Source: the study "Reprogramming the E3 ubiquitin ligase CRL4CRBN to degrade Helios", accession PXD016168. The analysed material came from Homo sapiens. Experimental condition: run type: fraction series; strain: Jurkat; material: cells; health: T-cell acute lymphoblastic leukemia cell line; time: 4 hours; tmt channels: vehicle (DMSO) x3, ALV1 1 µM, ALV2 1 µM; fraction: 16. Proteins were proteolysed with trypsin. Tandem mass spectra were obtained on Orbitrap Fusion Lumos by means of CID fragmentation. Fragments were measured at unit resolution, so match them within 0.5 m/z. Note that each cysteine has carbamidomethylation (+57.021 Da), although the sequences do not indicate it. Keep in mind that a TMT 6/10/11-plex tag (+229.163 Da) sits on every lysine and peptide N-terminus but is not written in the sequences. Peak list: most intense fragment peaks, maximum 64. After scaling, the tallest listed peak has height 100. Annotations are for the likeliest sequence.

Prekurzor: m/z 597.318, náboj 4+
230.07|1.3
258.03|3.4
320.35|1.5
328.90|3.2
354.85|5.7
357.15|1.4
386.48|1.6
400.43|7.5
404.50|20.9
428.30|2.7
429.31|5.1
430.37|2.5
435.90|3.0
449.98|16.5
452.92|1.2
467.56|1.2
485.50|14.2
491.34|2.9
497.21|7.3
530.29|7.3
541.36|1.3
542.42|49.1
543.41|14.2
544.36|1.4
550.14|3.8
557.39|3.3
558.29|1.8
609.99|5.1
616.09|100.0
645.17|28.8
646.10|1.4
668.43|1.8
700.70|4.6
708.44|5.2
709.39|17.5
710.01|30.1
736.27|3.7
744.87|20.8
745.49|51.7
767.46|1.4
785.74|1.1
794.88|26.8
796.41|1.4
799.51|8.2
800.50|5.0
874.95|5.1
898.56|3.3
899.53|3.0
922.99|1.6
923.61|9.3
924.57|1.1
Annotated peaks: 645.17 y(11)++, 709.39 y(12)++ +E, 744.87 y(13)++ +A, 497.21 y(13)+++, 794.88 y(14)++ +V, 616.09 y(16)+++ +PC, 429.31 b(2) +QA, 542.42 b(3) +L, 799.51 b(5) +PC, 898.56 b(6) +V, 449.98 b(6)++, 485.50 b(7)++ +A, 543.41 b(3) isotope, 800.50 b(5) isotope
Top candidate: QALPCVAESPTVHVEVHQR
Match probability: 99%
PTMs: only the fixed ones | Matched intensity: 61% | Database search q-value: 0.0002 | Source protein: Pachytene checkpoint protein 2 homolog (TRIP13, Q15645) | Position in protein: 10-28 | Organism: Homo sapiens | Precursor neutral mass: 2385.243 Da | Stretches of unproven order: Q1-A2, P4-C5, S9-R19